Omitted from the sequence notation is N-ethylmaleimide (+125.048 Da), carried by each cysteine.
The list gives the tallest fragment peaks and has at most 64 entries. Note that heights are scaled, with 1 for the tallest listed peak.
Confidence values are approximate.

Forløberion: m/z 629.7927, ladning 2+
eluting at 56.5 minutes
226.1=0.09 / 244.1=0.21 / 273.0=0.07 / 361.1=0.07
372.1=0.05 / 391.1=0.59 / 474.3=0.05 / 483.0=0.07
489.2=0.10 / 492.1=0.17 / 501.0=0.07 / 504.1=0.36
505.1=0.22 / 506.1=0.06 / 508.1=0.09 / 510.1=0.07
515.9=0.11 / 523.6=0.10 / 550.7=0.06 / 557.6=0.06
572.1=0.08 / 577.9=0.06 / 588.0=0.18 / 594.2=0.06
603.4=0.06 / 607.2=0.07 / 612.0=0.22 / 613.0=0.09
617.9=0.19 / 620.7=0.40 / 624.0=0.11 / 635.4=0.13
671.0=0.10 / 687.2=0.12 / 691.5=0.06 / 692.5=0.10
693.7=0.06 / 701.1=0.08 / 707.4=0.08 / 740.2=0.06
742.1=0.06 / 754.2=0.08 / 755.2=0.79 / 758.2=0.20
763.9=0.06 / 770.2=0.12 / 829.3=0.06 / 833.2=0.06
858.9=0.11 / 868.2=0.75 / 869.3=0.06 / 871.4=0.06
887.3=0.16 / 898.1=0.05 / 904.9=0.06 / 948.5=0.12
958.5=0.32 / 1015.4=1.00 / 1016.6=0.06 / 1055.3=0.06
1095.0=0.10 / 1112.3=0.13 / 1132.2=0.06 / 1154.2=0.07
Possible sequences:
1. NEFLMNDTFK, probability 99%
PTMs: none
Precursor error: +0.7 ppm
Share of listed intensity explained: 50%
Bond coverage: 5 of 9
Precursor neutral mass: 1257.571 Da
Order not fixed by the main ion series: N1-E2, M5-N6, D7-F9
Labelled peaks: 510.1 = y4 | 755.2 = y6 | 868.2 = y7 | 1015.4 = y8 | 508.1 = y8++ | 244.1 = b2 | 391.1 = b3 | 504.1 = b4 | 1112.3 = b9 | 492.1 = y4-H2O | 226.1 = b2-H2O | 620.7 = parent-H2O++ | 869.3 = y7 isotope | 1016.6 = y8 isotope

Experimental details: The enzyme used for digestion was trypsin. The measurements used Orbitrap Fusion Lumos as the mass spectrometer and CID for fragmentation. Fragment masses are of low resolution, good to about 0.5 m/z.